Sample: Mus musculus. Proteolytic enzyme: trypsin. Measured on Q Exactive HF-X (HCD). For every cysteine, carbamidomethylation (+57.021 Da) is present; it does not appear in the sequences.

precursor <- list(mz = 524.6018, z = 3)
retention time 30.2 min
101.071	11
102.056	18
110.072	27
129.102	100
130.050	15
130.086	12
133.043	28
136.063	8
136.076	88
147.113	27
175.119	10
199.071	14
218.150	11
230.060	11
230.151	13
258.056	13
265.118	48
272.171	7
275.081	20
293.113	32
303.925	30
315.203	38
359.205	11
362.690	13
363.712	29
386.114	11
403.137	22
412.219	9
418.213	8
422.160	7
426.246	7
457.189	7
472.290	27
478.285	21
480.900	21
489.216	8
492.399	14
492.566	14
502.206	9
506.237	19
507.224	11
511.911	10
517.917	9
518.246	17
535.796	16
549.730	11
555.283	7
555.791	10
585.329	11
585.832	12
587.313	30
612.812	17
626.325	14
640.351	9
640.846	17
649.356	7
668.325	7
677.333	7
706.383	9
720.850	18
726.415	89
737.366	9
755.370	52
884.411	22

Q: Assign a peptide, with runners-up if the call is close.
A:
1) CNQVDTKPSQVPAK [near certain]

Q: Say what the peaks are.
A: 101.071 -> immonium Q, 129.102 -> y1-H2O, 130.086 -> y1-NH3, 133.043 -> a1, 147.113 -> y1, 218.150 -> y2, 258.056 -> b2-NH3, 275.081 -> b2, 315.203 -> y3, 363.712 -> y7(2+), 386.114 -> b3-NH3, 403.137 -> b3, 412.219 -> PSQV internal, 478.285 -> y9(2+), 502.206 -> b4, 507.224 -> b9-NH3(2+), 535.796 -> y10(2+), 585.329 -> y11(2+), 585.832 -> y11(2+) M+1, 640.351 -> y12-H2O(2+), 640.846 -> y12-NH3(2+), 649.356 -> y12(2+), 706.383 -> y13(2+), 726.415 -> y7

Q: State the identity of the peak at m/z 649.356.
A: The peak at m/z 649.356 is y12(2+): the last 12 residues (QVDTKPSQVPAK), charge 2+.

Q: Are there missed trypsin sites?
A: None were missed.